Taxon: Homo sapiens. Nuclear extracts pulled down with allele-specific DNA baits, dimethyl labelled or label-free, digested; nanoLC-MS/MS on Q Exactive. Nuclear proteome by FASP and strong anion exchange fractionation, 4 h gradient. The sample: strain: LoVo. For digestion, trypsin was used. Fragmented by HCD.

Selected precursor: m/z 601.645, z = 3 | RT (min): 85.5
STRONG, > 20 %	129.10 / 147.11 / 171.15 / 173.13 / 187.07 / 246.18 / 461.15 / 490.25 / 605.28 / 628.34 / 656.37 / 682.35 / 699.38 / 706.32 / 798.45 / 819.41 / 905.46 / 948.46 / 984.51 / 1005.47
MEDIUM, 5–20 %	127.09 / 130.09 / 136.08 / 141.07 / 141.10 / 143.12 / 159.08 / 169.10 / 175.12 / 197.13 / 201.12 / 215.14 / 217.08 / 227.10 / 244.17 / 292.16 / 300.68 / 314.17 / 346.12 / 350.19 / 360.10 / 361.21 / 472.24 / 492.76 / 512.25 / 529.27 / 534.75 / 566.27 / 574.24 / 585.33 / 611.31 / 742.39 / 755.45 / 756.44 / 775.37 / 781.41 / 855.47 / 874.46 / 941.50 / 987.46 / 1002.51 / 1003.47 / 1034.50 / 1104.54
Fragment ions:
- 147.11: y(1) +K
- 246.18: y(2) +V
- 361.21: y(3) +D
- 490.25: y(4) +E
- 605.28: y(5) +D
- 706.32: y(6) +T
- 819.41: y(7) +L
- 1005.47: y(9) +GE
- 1104.54: y(10) +V
- 529.27: b(4)
- 628.34: b(5) +V
- 699.38: b(6) +A
- 350.19: b(6)++
- 798.45: b(7) +V
- 855.47: b(8) +G
- 984.51: b(9) +E
- 492.76: b(9)++
- 129.10: y(1)-H2O
- 130.09: y(1)-NH3
- 472.24: y(4)-H2O
- 987.46: y(9)-H2O
- 512.25: b(4)-NH3
- 611.31: b(5)-NH3
- 682.35: b(6)-NH3
- 781.41: b(7)-NH3
- 159.08: GE-CO internal
- 187.07: GE internal
- 197.13: LT-H2O internal
- 215.14: LT internal
- 217.08: TD internal
- 346.12: TDE internal
- 360.10: DED internal
- 461.15: TDED internal
Top hit: [Carbamyl]-KDNKVAVGELTDEDVK
Chance of being right: 0.98
Molecular formula: C75H127N21O30; Cleavages seen: 12 of 15; Protein's organism: Homo sapiens; Observed mass: 1801.913 Da; Residues whose order the peaks leave open: K1-K4